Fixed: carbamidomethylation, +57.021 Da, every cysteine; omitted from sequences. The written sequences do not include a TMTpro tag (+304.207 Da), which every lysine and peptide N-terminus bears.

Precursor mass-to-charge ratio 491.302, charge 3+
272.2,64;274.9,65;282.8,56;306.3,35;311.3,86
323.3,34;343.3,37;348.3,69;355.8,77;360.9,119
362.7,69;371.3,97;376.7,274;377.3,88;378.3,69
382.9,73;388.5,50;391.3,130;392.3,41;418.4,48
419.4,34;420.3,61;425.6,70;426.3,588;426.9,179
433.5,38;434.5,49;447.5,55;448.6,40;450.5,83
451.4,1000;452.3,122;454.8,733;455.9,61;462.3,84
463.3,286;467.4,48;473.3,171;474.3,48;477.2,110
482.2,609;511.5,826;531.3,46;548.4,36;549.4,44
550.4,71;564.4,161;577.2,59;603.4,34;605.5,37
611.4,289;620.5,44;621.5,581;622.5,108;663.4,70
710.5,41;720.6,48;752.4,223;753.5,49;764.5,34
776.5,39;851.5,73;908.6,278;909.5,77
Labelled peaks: {"451.4": "y1 +K", "564.4": "y2 +L", "621.5": "y3 +G", "311.3": "y3^2+", "720.6": "y4 +V", "360.9": "y4^2+", "605.5": "b2 +NW", "752.4": "b3 +F", "851.5": "b4 +V", "426.3": "b4^2+", "908.6": "b5 +G", "454.8": "b5^2+", "511.5": "b6^2+ +L", "603.4": "y3-H2O", "391.3": "a1", "452.3": "y1 iso1", "622.5": "y3 iso1", "753.5": "b3 iso1", "909.5": "b5 iso1"}
Sequence: NWFVGLK (prob. 0.99)
Modified residues: only the fixed ones
Formula: C59[13C]14H112N12[15N]4O15
Monoisotopic mass: 1470.8844 Da
Intensity explained: 57%
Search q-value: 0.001
Taxon: Homo sapiens
Residues the ladder does not order: N1-W2

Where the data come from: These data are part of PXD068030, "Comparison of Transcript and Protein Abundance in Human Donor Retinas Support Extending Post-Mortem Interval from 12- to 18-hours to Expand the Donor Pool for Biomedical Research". This one is from Homo sapiens. Recorded for this sample: material: retina (macular punch inferior to fovea); mixed in multiplex: post-mortem interval 12 h and 18 h, 7 donors; fraction: high pH fraction 40% acetonitrile. Enzyme: trypsin. Mass spectrometer Orbitrap Eclipse, fragmentation CID. Fragment masses are of low resolution, good to about 0.5 m/z.